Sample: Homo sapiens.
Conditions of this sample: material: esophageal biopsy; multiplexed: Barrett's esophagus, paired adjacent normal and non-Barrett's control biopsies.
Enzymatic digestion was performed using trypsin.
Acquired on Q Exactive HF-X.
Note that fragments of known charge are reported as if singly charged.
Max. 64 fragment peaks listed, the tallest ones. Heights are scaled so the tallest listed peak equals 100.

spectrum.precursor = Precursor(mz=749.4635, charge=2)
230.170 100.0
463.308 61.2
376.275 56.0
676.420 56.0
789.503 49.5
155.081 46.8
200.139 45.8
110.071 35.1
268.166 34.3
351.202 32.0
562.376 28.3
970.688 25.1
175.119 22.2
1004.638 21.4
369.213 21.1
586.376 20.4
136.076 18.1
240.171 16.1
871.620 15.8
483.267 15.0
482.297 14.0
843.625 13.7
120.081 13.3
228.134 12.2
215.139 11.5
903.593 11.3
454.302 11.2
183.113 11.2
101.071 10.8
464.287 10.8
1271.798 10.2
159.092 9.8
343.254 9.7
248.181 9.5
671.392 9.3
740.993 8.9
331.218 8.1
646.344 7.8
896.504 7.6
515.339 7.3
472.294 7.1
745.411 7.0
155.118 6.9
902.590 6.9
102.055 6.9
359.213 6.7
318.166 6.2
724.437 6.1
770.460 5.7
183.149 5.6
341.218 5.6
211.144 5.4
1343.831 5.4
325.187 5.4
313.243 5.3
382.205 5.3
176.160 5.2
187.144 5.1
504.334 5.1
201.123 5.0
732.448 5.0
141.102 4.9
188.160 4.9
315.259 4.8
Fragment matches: a_2 200.14; b_2 228.13; tag ion 230.17; int IPG 268.17; b_3 325.19; int LLN 341.22; int PGIT 369.21; y_1 376.28; b_4 382.21; y_2 463.31; int PGITL 482.30; y_3 562.38; y_4 676.42; y_5 789.50; y_6 902.59
Sequence: NIPGITLLNVSK[TMT6plex] 0.99
Molecular formula: C65[13C]4H121N16[15N]O19
Error: -0.3 ppm
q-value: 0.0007
Species: Homo sapiens
Precursor neutral mass: 1496.912 Da
Stretches of unproven order: N1-I2, I5-T6